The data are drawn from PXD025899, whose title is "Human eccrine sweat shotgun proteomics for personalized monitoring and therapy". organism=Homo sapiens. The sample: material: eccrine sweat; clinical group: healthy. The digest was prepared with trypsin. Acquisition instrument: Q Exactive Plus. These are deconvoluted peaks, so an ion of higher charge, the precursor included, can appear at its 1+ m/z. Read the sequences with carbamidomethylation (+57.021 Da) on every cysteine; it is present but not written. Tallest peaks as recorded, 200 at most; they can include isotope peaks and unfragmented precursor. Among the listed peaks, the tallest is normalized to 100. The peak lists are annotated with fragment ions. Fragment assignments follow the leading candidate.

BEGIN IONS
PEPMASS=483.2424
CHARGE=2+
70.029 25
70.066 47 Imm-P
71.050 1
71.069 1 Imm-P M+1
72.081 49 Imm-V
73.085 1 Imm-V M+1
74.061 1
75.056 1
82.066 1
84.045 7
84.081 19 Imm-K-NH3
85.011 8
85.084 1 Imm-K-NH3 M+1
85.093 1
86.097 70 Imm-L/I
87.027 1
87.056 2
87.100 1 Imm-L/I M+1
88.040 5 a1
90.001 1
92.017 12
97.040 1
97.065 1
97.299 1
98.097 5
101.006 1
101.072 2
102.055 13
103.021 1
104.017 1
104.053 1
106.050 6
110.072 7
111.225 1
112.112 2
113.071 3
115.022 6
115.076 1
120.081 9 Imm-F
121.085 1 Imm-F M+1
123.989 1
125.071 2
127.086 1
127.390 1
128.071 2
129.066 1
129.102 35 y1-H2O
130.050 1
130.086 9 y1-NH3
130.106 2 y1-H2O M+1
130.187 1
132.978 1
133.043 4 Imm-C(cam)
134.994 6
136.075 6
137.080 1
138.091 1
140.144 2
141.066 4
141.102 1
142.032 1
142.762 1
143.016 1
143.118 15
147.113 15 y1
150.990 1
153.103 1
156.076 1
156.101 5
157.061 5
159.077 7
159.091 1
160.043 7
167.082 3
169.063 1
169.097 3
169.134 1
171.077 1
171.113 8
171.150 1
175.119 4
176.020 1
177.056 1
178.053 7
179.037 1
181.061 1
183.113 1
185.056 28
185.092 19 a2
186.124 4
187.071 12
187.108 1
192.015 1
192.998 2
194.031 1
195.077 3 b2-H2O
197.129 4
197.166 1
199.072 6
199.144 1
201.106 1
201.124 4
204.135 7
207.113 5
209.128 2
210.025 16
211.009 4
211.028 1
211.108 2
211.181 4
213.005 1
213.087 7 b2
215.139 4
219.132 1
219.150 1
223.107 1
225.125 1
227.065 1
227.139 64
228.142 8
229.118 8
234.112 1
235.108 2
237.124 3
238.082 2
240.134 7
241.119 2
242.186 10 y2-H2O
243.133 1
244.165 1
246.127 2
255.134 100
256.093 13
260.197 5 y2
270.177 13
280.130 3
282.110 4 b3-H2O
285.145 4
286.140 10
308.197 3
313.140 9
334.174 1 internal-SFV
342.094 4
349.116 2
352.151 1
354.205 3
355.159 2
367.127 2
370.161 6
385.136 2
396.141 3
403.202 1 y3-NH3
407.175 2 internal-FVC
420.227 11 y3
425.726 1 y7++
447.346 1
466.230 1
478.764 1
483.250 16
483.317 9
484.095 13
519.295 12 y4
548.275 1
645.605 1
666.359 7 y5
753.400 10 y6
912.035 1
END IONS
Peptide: DPSFVCLK
P(correct): 90%
Modifications: only the fixed ones
Chemical formula: C43H68N10O13S
Error: +1.5 ppm
Backbone bonds with an ion: 7 of 7
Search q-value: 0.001
Source protein: Prosaposin (PSAP, P07602)
Protein positions: 471-478
Taxon: Homo sapiens
Measured neutral mass: 964.470 Da
Cleavage: one end was not made by the enzyme
Residues whose order the peaks leave open: none